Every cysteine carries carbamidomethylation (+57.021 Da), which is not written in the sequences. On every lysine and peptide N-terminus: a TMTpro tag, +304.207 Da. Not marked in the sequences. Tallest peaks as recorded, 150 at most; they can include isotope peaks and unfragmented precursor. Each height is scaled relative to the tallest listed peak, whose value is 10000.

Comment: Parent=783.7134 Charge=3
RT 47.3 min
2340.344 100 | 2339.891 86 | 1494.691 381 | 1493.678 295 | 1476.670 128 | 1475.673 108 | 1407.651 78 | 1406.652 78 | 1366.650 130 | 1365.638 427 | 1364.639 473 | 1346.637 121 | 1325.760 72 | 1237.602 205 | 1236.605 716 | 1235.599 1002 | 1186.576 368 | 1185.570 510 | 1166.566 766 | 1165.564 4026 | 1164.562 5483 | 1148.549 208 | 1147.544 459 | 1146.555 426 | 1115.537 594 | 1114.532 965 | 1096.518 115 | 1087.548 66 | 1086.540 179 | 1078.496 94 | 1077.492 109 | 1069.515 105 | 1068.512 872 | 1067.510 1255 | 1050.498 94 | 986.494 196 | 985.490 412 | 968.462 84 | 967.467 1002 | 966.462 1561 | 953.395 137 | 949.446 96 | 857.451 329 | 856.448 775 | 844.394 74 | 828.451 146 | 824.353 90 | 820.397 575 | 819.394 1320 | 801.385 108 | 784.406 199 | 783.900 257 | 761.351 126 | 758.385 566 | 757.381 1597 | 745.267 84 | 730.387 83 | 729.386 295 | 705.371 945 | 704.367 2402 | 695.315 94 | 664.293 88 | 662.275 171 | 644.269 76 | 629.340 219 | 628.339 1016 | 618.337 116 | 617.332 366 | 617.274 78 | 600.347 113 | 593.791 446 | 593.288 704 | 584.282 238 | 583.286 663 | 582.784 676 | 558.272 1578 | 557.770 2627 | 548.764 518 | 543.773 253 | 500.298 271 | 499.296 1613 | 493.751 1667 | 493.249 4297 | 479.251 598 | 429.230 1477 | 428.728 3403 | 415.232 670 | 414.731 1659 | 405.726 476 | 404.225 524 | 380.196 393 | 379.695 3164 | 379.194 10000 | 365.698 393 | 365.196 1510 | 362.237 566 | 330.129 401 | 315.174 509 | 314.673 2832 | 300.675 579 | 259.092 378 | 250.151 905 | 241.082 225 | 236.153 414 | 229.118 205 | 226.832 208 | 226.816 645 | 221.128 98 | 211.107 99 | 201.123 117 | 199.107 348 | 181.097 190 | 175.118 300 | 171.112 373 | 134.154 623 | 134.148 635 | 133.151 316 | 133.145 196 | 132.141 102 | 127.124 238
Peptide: GHEEVEEAPTFDSNVTQR (99%)
Formula: C93[13C]7H154N26[15N]2O37
Calculated mass: 2348.1205 Da
Precursor error: -0.9 ppm
Bond coverage: 15 of 17
Precursor neutral mass: 2348.118 Da
Order taken from the database: N14-V15, T16-Q17
Peak assignments: 175.118 y1, 404.225 y3, 617.332 y5, 704.367 y6, 819.394 y7, 966.462 y8, 1067.510 y9, 1164.562 y10, 582.784 y10^2, 1235.599 y11, 1364.639 y12, 1493.678 y13, 362.237 b1, 499.296 b2, 250.151 b2^2, 628.339 b3, 314.673 b3^2, 757.381 b4, 379.194 b4^2, 856.448 b5, 428.728 b5^2, 985.490 b6, 493.249 b6^2, 1114.532 b7, 557.770 b7^2, 1185.570 b8, 593.288 b8^2, 801.385 y7-18, 1146.555 y10-18, 1147.544 y10-17, 1346.637 y12-18, 1475.673 y13-18, 1476.670 y13-17, 1096.518 b7-18, 548.764 b7-18^2, 584.282 b8-18^2, 600.347 a3, 729.386 a4, 828.451 a5, 1086.540 a7, 171.112 PT-28 internal, 181.097 PT-18 internal, 199.107 PT internal, 201.123 VT internal, 211.107 EV-18 internal, 229.118 EV internal, 241.082 EE-18 internal, 259.092 EE internal, 330.129 EEA internal, 662.275 PTFDSN internal, 127.124 reporter, 132.141 reporter, 133.145 reporter, 133.151 reporter, 134.148 reporter, 134.154 reporter, 315.174 b3^2 13C, 379.695 b4^2 13C, 380.196 b4^2 13C2, 429.230 b5^2 13C, 493.751 b6^2 13C, 500.298 b2 13C, 558.272 b7^2 13C, 583.286 y10^2 13C, 593.791 b8^2 13C, 618.337 y5 13C, 629.340 b3 13C, 705.371 y6 13C, 730.387 a4 13C, 758.385 b4 13C, 820.397 y7 13C, 857.451 b5 13C, 967.467 y8 13C, 986.494 b6 13C, 1068.512 y9 13C, 1069.515 y9 13C2, 1087.548 a7 13C, 1115.537 b7 13C, 1148.549 y10-17 13C, 1165.564 y10 13C, 1166.566 y10 13C2, 1186.576 b8 13C, 1236.605 y11 13C, 1237.602 y11 13C2, 1365.638 y12 13C, 1366.650 y12 13C2, 1494.691 y13 13C

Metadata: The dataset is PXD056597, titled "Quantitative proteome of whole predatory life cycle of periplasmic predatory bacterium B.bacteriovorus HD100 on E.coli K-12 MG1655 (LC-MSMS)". Organism of origin: Bdellovibrio bacteriovorus HD100. The sample: strain: HD100 and K-12 MG1655; material: cell pellet; genotype: wild type; medium: Ca/HEPES buffer. The enzyme used for digestion was trypsin. The instrument was Orbitrap Fusion Lumos.